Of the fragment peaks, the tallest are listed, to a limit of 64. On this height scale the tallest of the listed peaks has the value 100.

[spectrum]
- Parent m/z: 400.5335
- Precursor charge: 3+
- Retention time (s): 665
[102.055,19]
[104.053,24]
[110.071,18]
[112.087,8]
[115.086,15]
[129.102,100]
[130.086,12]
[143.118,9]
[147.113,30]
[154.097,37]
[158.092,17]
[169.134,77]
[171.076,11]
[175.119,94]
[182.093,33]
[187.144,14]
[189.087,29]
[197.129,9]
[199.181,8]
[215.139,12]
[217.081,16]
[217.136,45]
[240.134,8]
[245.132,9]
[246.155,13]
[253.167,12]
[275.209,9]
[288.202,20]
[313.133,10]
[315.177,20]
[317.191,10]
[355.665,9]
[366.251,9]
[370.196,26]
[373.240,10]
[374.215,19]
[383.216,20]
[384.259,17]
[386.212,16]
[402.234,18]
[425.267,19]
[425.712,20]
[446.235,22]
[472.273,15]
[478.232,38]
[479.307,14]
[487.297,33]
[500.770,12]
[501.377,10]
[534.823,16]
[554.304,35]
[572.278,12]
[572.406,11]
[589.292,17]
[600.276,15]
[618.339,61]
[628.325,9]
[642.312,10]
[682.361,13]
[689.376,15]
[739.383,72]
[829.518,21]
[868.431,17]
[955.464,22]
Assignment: LMSEGQEHLR - 50%; alternatively IMSEGQEHLR - 50%
The sequence fits with Ile and with Leu.
Measured neutral mass: 1198.579 Da
Assigned peaks (first sequence): y1 175.119 | y6 739.383 | a2 217.136 | y8++ 478.232 | y4 554.304 | y6++ 370.196 | imm(M) 104.053 | y8 955.464 | y2 288.202 | y7-H2O++ 425.712 | imm(E) 102.055 | y3 425.267 | imm(H) 110.071 | y1-NH3 158.092 | y7 868.431 | y5 682.361 | b2 245.132 | imm(R-NH3) 112.087

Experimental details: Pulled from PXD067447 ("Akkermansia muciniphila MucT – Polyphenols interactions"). The sample under study is from Akkermansia muciniphila ATCC BAA-835. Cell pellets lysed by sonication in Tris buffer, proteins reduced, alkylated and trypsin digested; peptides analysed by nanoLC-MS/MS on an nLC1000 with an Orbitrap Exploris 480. The sample: strain: MucT (ATCC BAA-835); material: cells; medium: basal medium; treatment: vehicle control; time: 12 h. Enzyme used for proteolysis: trypsin. Instrument: Orbitrap Exploris 480 (fragmentation by HCD).